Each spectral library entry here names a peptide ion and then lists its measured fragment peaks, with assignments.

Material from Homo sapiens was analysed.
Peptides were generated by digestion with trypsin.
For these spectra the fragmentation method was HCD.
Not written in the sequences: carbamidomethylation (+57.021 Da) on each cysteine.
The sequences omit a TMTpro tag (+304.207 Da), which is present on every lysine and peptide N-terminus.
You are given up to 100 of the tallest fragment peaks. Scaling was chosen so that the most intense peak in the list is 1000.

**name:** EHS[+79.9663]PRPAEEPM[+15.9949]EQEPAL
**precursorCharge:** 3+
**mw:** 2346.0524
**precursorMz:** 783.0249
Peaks
136.062 183
136.075 104
139.086 100
141.102 778
152.057 231
158.092 79
167.081 153
169.097 958
175.119 243
181.097 160
187.107 83
195.076 133
199.071 126
203.139 271 (y2+)
208.108 211
209.092 82
210.123 91
212.103 87
213.087 146
227.066 115
227.102 166
227.842 595
228.134 82
230.170 170
233.180 112
240.097 207
241.081 181
245.076 80
245.095 116
258.108 123
259.092 109
282.660 113
298.139 97 (int PAE)
300.191 1000 (y3+)
303.198 78
305.213 259 (tag ion)
323.224 140
353.145 157
371.156 144
388.288 177
427.181 90 (int PAEE)
434.256 400 (b1+)
450.233 236
451.319 788
466.226 98
470.828 78
505.569 121
506.237 96
508.340 121
538.352 86
550.389 91
551.291 80 (int PRPAE)
552.367 179
595.271 105
595.813 182 (b8-H3PO4++)
619.408 108
629.796 92
639.398 159
640.335 752 (b3-H3PO4+)
643.319 81
644.802 96 (b8++)
645.304 110 (b8++ isotope)
646.338 137
660.334 412 (b9-H3PO4++)
662.344 103
669.340 92
669.841 120
680.334 170 (int PRPAEE)
688.431 100
703.983 79
709.323 386 (b9++)
709.825 496 (b9++ isotope)
726.430 219
736.882 86
750.881 125
815.405 137
831.369 100 (b11++)
831.871 123 (b11++ isotope)
836.357 93
847.401 245
855.471 212
878.930 149
888.434 92
896.390 102
910.929 94 (b13-H3PO4++)
911.431 215
935.443 83
943.453 214
952.956 108
961.954 149
975.449 133 (b14-H3PO4++)
975.953 345
984.515 153
992.938 97
1011.444 86
1024.941 134
1064.486 92
1161.535 181
1219.573 80
1247.568 78
Confidence: confident

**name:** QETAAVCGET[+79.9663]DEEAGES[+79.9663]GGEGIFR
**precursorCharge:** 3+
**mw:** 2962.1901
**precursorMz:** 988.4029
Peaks
120.081 119 (Imm-F)
136.075 39
143.118 45
158.092 44 (y1-NH3+)
167.081 47
175.119 250 (y1+)
187.071 109 (int GE)
195.076 58
199.071 120
213.087 78
217.082 38 (int DE-CO)
218.059 100 (int CG)
227.066 37 (int DE-H2O)
227.837 55
227.845 314
230.170 70
238.082 47
241.081 127 (int EE-H2O)
244.092 64 (int GGE)
245.076 75 (int DE)
258.108 40 (int EAG)
259.092 95 (int EE)
270.108 62
282.108 37
305.160 58 (y2-NH3+)
305.213 105 (tag ion)
310.103 104
322.187 253 (y2+)
323.180 101
328.113 84
332.185 39
347.102 79 (int CGE)
358.698 186
367.124 39
367.704 61
385.135 45
388.287 74
403.222 89
405.277 51 (a1+)
420.240 37
430.138 74
433.271 182 (b1+)
435.271 45 (y3+)
439.145 75
451.319 142
457.155 67
491.277 68
492.292 258 (y4+)
514.177 47
545.165 84
562.314 259 (b2+)
580.361 38
587.383 63
621.333 53 (y5+)
635.367 48 (a3+)
643.141 39
645.351 118 (b3-H2O+)
656.196 50
663.361 277 (b3+)
674.206 56
678.355 88 (y6+)
690.446 45
706.403 62 (a4+)
716.387 65 (b4-H2O+)
734.398 595 (b4+)
735.375 128 (y7+)
762.412 53
777.439 81 (a5+)
789.357 50
803.248 60
804.395 142 (y8-H3PO4+)
804.438 37
805.436 1000 (b5+)
841.358 53
841.607 39
846.109 47
866.105 87
866.355 61
870.603 44
876.507 75 (a6+)
890.598 39
902.374 89 (y8+)
904.504 717 (b6+)
933.439 92 (y9-H3PO4+)
972.452 39
990.460 552 (y10-H3PO4+)
1008.471 39
1061.497 433 (y11-H3PO4+)
1064.534 242 (b7+)
1088.437 128 (y10+)
1121.555 79 (b8+)
1159.475 84 (y11+)
1172.528 65
1190.542 193 (y12-H3PO4+)
1250.597 84 (b9+)
1301.572 49
1319.582 92 (y13-H3PO4+)
1434.605 67 (y14-H3PO4+)
1517.646 58
1703.709 47
Confidence: confident

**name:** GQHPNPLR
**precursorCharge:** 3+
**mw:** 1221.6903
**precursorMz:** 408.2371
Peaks
125.071 48
136.075 511
139.086 48
141.066 32
147.076 28
155.118 76
157.108 50 (y1-H2O+)
158.092 214 (y1-NH3+)
159.076 29
162.091 73
167.081 136
174.091 69
175.071 29
175.119 668 (y1+)
183.124 32
183.149 89 (int PL-CO)
184.108 109 (int PN-CO)
191.117 27
195.076 62
199.629 26
202.086 138
211.144 67 (int PL)
212.103 259 (int PN)
212.121 32
213.087 50
213.627 60
219.113 44
221.103 50
227.114 32
227.839 45
228.170 26
233.126 73
235.119 27 (int HP)
237.123 69
245.124 79
255.109 41
262.150 140
269.634 43
271.176 53 (y2-NH3+)
272.135 369
276.134 39
283.656 29
288.202 43 (y2+)
290.165 26 (y5-NH3++)
291.669 69
298.679 111 (y5++)
300.182 72
305.213 48 (tag ion)
313.161 26
314.145 25
314.180 51 (b3++)
325.223 25
331.151 31
331.172 51
332.156 55
334.240 24 (a1+)
341.156 312
349.182 544
359.167 33
362.235 276 (b1+)
365.188 41
367.208 34 (y6++)
367.244 31 (y3-H2O+)
368.229 188 (y3-NH3+)
369.519 29
379.261 141
385.255 526 (y3+)
397.217 26
405.730 25
419.729 72 (b5++)
426.245 123
439.133 29
451.319 27
454.240 158
462.298 259 (a2+)
482.271 125 (y4-NH3+)
483.265 52
489.291 26
490.293 756 (b2+)
494.235 55
499.297 307 (y4+)
510.265 69
511.260 179
512.244 189
528.287 56
531.283 27
534.291 25
534.792 26
540.287 34
568.282 36
579.323 57 (y5-NH3+)
594.297 62
596.349 1000 (y5+)
599.357 196 (a3+)
609.238 33
613.292 29
627.352 226 (b3+)
652.301 45
653.306 46
733.407 79 (y6+)
Confidence: confident

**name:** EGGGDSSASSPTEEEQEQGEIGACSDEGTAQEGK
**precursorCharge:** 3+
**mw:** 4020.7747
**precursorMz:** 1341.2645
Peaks
147.076 50
157.060 44
169.061 47 (int GE-H2O)
171.113 80 (int IG)
181.097 109 (int PT-H2O)
186.087 58 (int QG)
187.071 98 (int GE)
195.076 43
199.108 75 (int PT)
212.103 66
213.087 69 (int TE-H2O)
227.844 98
230.170 116
231.097 66 (int TE)
233.180 65
240.098 196 (int EQ-H2O)
241.082 221 (int EE-H2O)
258.108 178 (int EQ)
259.092 72 (int EE)
289.096 67 (int GAC)
297.119 106 (int EQG-H2O)
298.103 98
305.214 127 (tag ion)
310.139 97 (int PTE-H2O)
315.130 153 (int EQG)
328.150 82 (int PTE)
345.086 47 (int CSD-H2O)
351.130 58
352.114 62
363.096 101 (int CSD)
368.156 44 (int QEQ-H2O)
369.140 165 (int EEQ-H2O)
370.124 56
386.166 48 (int QEQ)
387.151 63 (int EEQ)
406.261 55 (a1+)
409.135 51
426.161 76
434.256 370 (b1+)
451.319 240 (y1+)
457.192 144 (int PTEE)
491.277 96 (b2+)
498.182 75
508.340 1000 (y2+)
548.299 106 (b3+)
554.219 45
555.201 47
586.234 128 (int PTEEE)
603.260 53
605.321 93 (b4+)
619.372 80 (y3-H2O+)
637.383 664 (y3+)
714.292 130 (int PTEEEQ)
720.347 570 (b5+)
747.430 68 (y4-H2O+)
748.414 149 (y4-NH3+)
760.255 49
765.441 547 (y4+)
789.367 48 (b6-H2O+)
807.377 279 (b6+)
836.478 605 (y5+)
843.334 89
863.914 54 (y14++)
866.416 102 (a7+)
876.401 147 (b7-H2O+)
894.411 354 (b7+)
937.453 127 (a8+)
937.526 206 (y6+)
947.438 139 (b8-H2O+)
965.447 619 (b8+)
971.393 89
976.538 61 (y7-H2O+)
994.546 516 (y7+)
1024.484 86 (a9+)
1034.470 188 (b9-H2O+)
1052.479 592 (b9+)
1093.508 43
1103.490 106
1105.577 94 (y8-H2O+)
1111.516 181 (a10+)
1121.500 539 (b10-H2O+)
1123.588 266 (y8+)
1139.511 762 (b10+)
1157.459 73
1238.616 200 (y9+)
1319.599 45 (b12-H2O+)
1325.647 285 (y10+)
1337.611 123 (b12+)
1448.643 51 (b13-H2O+)
1466.653 230 (b13+)
1485.679 290 (y11+)
1556.715 112 (y12+)
1595.703 226 (b14+)
1613.737 610 (y13+)
1724.737 177 (b15+)
1726.829 129 (y14+)
1852.797 91 (b16+)
1912.882 96 (y16+)
1981.836 101 (b17+)
2109.890 44 (b18+)
Confidence: confident